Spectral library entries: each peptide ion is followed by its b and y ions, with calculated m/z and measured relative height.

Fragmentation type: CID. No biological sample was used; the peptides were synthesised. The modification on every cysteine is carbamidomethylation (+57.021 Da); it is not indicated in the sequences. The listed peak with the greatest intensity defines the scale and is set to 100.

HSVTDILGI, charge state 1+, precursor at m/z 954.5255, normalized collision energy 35
302.2074	1	y3
324.1666	3	b3
415.2915	1	y4
425.2143	3	b4
530.3184	1	y5
540.2413	22	b5
631.3661	2	y6
653.3253	54	b6
730.4345	7	y7
766.4094	100	b7
817.4666	1	y8
823.4308	36	b8

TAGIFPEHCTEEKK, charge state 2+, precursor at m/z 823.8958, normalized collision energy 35
230.1135	1	b3
275.2078	3	y2
343.1976	7	b4
404.2504	3	y3
427.2138	2	b8++
466.2187	1	y7++
490.2660	7	b5
530.7401	2	y8++
533.2930	2	y4
557.7529	2	b10++
579.2664	15	y9++
587.3188	2	b6
622.2742	1	b11++
634.3406	4	y5
652.8006	48	y10++
686.7955	5	b12++
709.3427	10	y11++
716.3614	5	b7
737.8534	37	y12++
750.8430	9	b13++
773.3719	5	y13++
794.3713	11	y6
853.4203	4	b8
931.4302	11	y7
1013.4509	2	b9
1060.4728	6	y8
1114.4987	3	b10
1157.5255	100	y9
1243.5413	10	b11
1304.5940	28	y10
1372.5837	21	b12
1417.6780	1	y11
1474.6995	1	y12
1500.6787	4	b13

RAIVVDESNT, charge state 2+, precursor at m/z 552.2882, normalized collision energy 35
228.1455	2	b2
234.1084	8	y2
270.1868	1	b5++
321.1405	9	y3
327.7003	1	b6++
341.2296	24	b3
440.2980	51	b4
450.1831	8	y4
539.3664	100	b5
565.2100	46	y5
654.3933	46	b6
664.2784	22	y6
763.3469	13	y7
783.4359	95	b7
870.4680	95	b8
876.4309	2	y8
947.4680	1	y9
984.5109	32	b9

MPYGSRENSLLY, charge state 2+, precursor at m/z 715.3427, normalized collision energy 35
229.1005	1	b2
295.1652	25	y2
392.1638	12	b3
408.2493	2	y3
411.1842	1	b7++
449.1853	3	b4
468.2056	3	b8++
491.2536	1	y8++
495.2813	4	y4
511.7216	10	b9++
519.7643	1	y9++
536.2173	2	b5
568.2637	82	b10++
601.2960	11	y10++
609.3243	1	y5
624.8057	100	b11++
649.8224	46	y11++
692.3185	12	b6
738.3668	1	y6
821.3610	7	b7
894.4680	3	y7
935.4040	9	b8
981.5000	4	y8
1022.4360	13	b9
1038.5215	16	y9
1135.5200	75	b10
1201.5848	13	y10
1248.6041	11	b11
1298.6376	7	y11

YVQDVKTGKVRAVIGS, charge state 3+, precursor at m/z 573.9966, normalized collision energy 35
163.0713	1	y2
263.1390	13	b2
276.1554	1	y3
351.2189	1	y7++
367.1976	1	b6++
375.2238	1	y4
391.1976	4	b3
415.2664	2	y8++
446.2322	1	b8++
446.2609	1	y5
494.3009	4	y10++
506.2245	6	b4
510.2797	6	b9++
558.3484	5	y11++
559.8138	3	b10++
602.3621	3	y6
605.2930	2	b5
607.8826	12	y12++
637.8644	2	b11++
665.3961	26	y13++
673.3830	2	b12++
701.4304	6	y7
722.9172	13	b13++
729.4254	100	y14++
733.3879	1	b6
779.4592	45	b14++
807.9699	41	b15++
829.5254	1	y8
834.4356	1	b7
886.5469	3	y9
891.4570	1	b8
987.5945	2	y10
1019.5520	1	b9
1115.6896	1	y11
1118.6205	1	b10
1214.7579	1	y12
1329.7849	1	y13

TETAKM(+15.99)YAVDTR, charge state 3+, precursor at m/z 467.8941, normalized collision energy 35
175.1190	2	y1
196.1004	1	y3++
231.0975	22	b2
245.6346	6	y4++
266.1423	1	b5++
276.1666	41	y2
281.1532	2	y5++
332.1452	3	b3
339.6600	1	b6++
362.6848	2	y6++
391.1936	24	y3
403.1823	4	b4
421.1917	10	b7++
456.7102	60	b8++
490.2620	62	y4
500.2500	5	y8++
506.2444	11	b9++
531.2773	3	b5
535.7686	11	y9++
561.2991	11	y5
563.7579	25	b10++
586.2924	100	y10++
614.2817	5	b11++
650.8137	4	y11++
678.3127	2	b6
724.3624	3	y6
841.3760	3	b7
871.3978	1	y7
912.4131	6	b8
999.4928	1	y8
1011.4816	1	b9

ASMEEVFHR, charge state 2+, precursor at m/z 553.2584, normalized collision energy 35
159.0764	1	b2
175.1190	21	y1
279.6610	1	y4++
290.1169	2	b3
312.1779	22	y2
344.1823	3	y5++
408.7036	10	y6++
419.1595	9	b4
459.2463	77	y3
466.2025	4	b8++
474.2238	100	y7++
517.7398	60	y8++
548.2021	1	b5
558.3147	12	y4
647.2705	12	b6
687.3573	58	y5
794.3389	3	b7
816.3999	37	y6
931.3978	17	b8
947.4404	13	y7
1034.4724	2	y8

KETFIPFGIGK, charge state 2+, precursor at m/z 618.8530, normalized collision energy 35
204.1343	12	y2
258.1448	25	b2
261.1577	1	y5++
309.6841	1	y6++
317.2183	7	y3
358.7025	1	b6++
359.1925	10	b3
366.2262	1	y7++
374.2398	18	y4
432.2367	1	b7++
439.7604	1	y8++
460.7475	2	b8++
490.2842	15	y9++
506.2609	10	b4
517.2895	1	b9++
521.3082	8	y5
545.8002	2	b10++
716.3978	2	b6
731.4450	33	y7
863.4662	6	b7
878.5134	32	y8
920.4876	10	b8
979.5612	100	y9
1033.5717	31	b9
1090.5931	21	b10
1108.6038	91	y10